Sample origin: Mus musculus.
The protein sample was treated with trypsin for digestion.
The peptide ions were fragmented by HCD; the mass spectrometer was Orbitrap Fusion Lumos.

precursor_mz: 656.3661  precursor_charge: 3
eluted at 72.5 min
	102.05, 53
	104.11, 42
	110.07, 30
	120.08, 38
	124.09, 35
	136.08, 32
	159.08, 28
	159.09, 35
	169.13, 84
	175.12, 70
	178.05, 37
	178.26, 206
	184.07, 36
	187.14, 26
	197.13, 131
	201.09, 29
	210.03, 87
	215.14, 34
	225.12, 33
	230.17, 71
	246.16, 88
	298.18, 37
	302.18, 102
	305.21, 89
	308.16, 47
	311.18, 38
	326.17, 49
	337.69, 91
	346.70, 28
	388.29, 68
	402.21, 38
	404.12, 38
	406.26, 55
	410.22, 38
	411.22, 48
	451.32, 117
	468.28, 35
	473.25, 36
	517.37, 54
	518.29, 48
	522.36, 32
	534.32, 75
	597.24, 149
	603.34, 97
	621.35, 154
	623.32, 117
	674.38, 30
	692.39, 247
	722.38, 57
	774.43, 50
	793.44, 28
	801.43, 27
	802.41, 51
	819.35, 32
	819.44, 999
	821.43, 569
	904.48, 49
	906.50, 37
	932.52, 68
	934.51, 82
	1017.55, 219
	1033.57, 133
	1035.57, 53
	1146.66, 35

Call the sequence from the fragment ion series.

Precursor: m/z 656.3661; charge: 3+; neutral mass: 1966.076 Da.

y ladder, read from the C-terminal end, beginning with water plus a proton (19.018):
y1 175.12: +156.10 = R
y2 246.16: +71.04 = A
y? 623.32: +377.16 = an unassigned stretch
y? 722.38: +99.06 = V
y? 819.44: +97.06 = P
y? 932.52: +113.08 = L/I
y? 1033.57: +101.05 = T
y? 1146.66: +113.09 = L/I
The gap from the last y ion to the whole peptide (MH+) is 820.42, which corresponds to an unassigned stretch

b ladder (N-terminus first), start = proton (1.007):
b1 406.26: +405.25 = T with the terminal +304.21
b2 534.32: +128.06 = Q
b3 621.35: +87.03 = S
b4 692.39: +71.04 = A
b5 821.43: +129.04 = E
b6 934.51: +113.08 = L/I
b7 1035.57: +101.06 = T

Partial sequence: [+304.2071]-TQSAELTLPV[377.16 Da]AR. L stands for leucine or isoleucine, which have the same mass.

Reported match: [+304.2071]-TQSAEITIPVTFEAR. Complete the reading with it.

TFE accounts for the 377.16 gap (calc. 377.159).
Total: 1966.070 Da calculated, 1966.076 Da from the precursor.

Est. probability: 99%
Interpreted peaks:
- 819.44: y7
- 821.43: b5
- 692.39: b4
- 1017.55: b7-H2O
- 621.35: b3
- 1033.57: y9
- 197.13: internal-PV
- 623.32: y5
- 603.34: b3-H2O
- 305.21: tag ion
- 246.16: y2
- 169.13: internal-PV-CO
- 934.51: b6
- 534.32: b2
- 175.12: y1
- 932.52: y8
- 722.38: y6
- 406.26: b1
- 1035.57: b7
- 102.05: imm. E
- 802.41: y7-NH3
- 410.22: y7(2+)
- 120.08: imm. F
- 298.18: internal-PVT
- 1146.66: y10
- 215.14: internal-IT
- 674.38: b4-H2O
- 201.09: internal-AE
- 793.44: a5
- 159.08: internal-SA
- 801.43: y7-H2O
- 187.14: internal-IT-CO